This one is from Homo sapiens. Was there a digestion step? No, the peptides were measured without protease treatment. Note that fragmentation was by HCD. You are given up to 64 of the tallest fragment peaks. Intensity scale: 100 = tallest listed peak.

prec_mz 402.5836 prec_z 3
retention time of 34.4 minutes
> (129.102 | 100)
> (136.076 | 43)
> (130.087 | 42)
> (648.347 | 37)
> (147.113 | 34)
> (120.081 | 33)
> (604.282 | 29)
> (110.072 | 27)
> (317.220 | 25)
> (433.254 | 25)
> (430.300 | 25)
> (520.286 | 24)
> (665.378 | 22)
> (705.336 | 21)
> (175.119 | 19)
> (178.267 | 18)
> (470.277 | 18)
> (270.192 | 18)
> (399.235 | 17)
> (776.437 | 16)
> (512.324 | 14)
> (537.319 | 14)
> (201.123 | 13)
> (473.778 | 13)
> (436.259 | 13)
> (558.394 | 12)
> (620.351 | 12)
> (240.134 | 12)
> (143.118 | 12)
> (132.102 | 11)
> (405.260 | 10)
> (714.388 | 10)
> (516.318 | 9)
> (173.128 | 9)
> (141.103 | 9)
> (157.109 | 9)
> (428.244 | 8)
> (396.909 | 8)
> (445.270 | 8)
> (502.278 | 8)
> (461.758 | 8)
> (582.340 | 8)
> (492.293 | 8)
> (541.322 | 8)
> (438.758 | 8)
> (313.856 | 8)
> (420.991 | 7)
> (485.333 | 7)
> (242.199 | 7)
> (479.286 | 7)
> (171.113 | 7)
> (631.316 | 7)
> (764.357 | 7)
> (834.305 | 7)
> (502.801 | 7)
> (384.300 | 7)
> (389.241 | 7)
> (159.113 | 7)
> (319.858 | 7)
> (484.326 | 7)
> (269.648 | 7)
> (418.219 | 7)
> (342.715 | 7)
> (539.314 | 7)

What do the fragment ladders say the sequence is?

The precursor ion at m/z 402.5836 carries charge 3+, so its neutral mass is 1204.729 Da.

The y-ion series, read from the C-terminus, with a start of 19.018 (water plus a proton):
y1 147.113: +128.095 = K
y3 317.220: +170.107 = a gap that fits A + V, or G + L/I (order open)
y4 430.300: +113.080 = L/I
y5 558.394: +128.094 = K
Subtract the last y ion from the whole peptide (MH+): 647.34 = a gap, left open

In the b series, reading runs from the N-terminus and begins at a proton (1.007):
b2 270.192: +269.185 = a gap that fits L/I + R (order open)
b3 433.254: +163.062 = Y
b4 520.286: +87.032 = S
b5 648.347: +128.061 = Q
b6 776.437: +128.090 = K

So far the sequence reads <269.185>YSQKL<170.107>K, with masses in place of the unread parts. Leu and Ile weigh the same, so both are written L.

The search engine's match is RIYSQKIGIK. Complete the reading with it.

Gap 269.185 -> RI (269.185)
Gap 170.107 -> GI (170.106)
Whole peptide: calculated 1204.729 Da, measured 1204.729.

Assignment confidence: firm, 99%
Fragment annotation:
ion	m/z
y1 +K	147.113
y3 +GI	317.220
y3^2	159.113
y4 +I	430.300
y5 +K	558.394
b2 +RI	270.192
b3 +Y	433.254
b4 +S	520.286
b5 +Q	648.347
b6 +K	776.437
b7^2 +I	445.270
b8^2 +G	473.778
y1-18	129.102
y1-17	130.087
y9-18^2	516.318
b4-18	502.278
b5-17	631.316
b7-18^2	436.259
a2	242.199
a3	405.260
a4	492.293
a5	620.351
precursor-17^3	396.909
internal IG-28	143.118
internal IG	171.113
Imm-Y	136.076